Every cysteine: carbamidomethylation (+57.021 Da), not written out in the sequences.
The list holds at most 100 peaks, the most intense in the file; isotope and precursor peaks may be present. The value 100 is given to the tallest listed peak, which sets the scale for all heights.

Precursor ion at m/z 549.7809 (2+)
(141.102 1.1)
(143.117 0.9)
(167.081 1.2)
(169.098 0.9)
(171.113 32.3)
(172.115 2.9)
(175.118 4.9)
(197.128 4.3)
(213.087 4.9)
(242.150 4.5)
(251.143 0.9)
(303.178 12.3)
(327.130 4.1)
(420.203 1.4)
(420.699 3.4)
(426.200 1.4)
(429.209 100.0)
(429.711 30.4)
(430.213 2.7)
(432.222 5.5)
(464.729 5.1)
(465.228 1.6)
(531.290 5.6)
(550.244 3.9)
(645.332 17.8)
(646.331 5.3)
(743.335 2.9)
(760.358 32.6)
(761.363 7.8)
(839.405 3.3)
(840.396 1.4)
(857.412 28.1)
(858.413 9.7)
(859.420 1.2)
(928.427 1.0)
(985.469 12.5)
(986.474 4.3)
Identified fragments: 175.118 -> y1+, 303.178 -> y2+, 432.222 -> y3+, 531.290 -> y4+, 645.332 -> y5+, 760.358 -> y6+, 857.412 -> y7+, 429.209 -> y7++, 464.729 -> y8++, 985.469 -> y9+, 171.113 -> b2+, 242.150 -> b3+, 743.335 -> y6-NH3+, 839.405 -> y7-H2O+, 420.203 -> y7-H2O++, 420.699 -> y7-NH3++, 143.117 -> a2+, 141.102 -> internal-AP-CO, 169.098 -> internal-AP, 213.087 -> internal-PN(+0.98), 327.130 -> internal-PN(+0.98)N, 426.200 -> internal-PN(+0.98)NV, 172.115 -> b2+ isotope, 429.711 -> y7++ isotope, 430.213 -> y7++ 2nd isotope, 465.228 -> y8++ isotope, 646.331 -> y5+ isotope, 761.363 -> y6+ isotope, 858.413 -> y7+ isotope, 859.420 -> y7+ 2nd isotope, 986.474 -> y9+ isotope
Match: IGAPN(+0.98)NVEQR, probability 0.95
Modified residues: deamidation on N5 | Formula: C45H75N15O17 | Intensity explained: 97% | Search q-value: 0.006 | Neutral mass: 1097.547 Da

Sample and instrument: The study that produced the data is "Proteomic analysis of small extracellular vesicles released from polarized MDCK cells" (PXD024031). Species of origin: Canis lupus familiaris. Sample details: strain: MDCK; material: small extracellular vesicles (100,000 g pellet) from conditioned medium; medium: culture medium without fetal bovine serum. Peptides were produced with trypsin as the protease. Instrument of acquisition: Q Exactive.